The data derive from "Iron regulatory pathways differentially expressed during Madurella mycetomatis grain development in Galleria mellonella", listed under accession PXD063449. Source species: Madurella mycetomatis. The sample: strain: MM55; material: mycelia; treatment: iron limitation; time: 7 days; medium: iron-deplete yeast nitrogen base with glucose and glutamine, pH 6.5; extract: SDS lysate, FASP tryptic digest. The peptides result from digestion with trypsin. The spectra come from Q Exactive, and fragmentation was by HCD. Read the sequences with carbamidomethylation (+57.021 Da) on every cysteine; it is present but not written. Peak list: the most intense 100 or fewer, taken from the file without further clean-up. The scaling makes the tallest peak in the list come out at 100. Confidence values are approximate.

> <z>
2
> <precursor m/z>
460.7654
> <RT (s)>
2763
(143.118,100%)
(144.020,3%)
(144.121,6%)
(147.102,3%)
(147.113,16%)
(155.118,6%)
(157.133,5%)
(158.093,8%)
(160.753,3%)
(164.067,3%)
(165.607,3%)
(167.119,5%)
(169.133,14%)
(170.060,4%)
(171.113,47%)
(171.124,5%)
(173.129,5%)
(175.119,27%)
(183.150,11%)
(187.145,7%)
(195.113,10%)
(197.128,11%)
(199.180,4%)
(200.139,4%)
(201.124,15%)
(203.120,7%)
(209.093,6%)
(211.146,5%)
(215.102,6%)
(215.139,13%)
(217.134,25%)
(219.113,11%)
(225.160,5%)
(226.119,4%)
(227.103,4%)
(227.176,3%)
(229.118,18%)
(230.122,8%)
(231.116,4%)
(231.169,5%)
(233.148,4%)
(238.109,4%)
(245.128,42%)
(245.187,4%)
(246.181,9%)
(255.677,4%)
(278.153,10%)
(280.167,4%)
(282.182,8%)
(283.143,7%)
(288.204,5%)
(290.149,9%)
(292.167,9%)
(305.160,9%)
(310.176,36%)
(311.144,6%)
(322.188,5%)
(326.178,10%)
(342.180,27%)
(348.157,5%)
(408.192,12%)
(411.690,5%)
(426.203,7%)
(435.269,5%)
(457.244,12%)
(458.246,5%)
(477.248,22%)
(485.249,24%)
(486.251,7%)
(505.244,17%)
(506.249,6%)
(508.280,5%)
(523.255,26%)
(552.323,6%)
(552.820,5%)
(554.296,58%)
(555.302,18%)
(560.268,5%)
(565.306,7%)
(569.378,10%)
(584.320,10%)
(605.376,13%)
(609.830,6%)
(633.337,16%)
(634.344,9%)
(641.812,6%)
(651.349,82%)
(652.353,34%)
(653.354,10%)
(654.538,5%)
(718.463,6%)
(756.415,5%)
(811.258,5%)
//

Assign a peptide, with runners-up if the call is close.
#1 GIVPPFYK, 99%

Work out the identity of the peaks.
143.118,a2
651.349,y5
554.296,y4
171.113,b2
310.176,y2
652.353,y5 isotope
342.180,int(PPF)
555.302,y4 isotope
505.244,int(PPFY)
147.113,y1
408.192,int(PFY)
457.244,y3
653.354,y5 2nd isotope
326.178,y5++
292.167,y2-H2O
144.121,a2 isotope
506.249,int(PPFY) isotope
458.246,y3 isotope

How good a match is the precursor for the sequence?
Against the calculated m/z of 460.7656, the error is -0.5 ppm.

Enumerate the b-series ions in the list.
b2.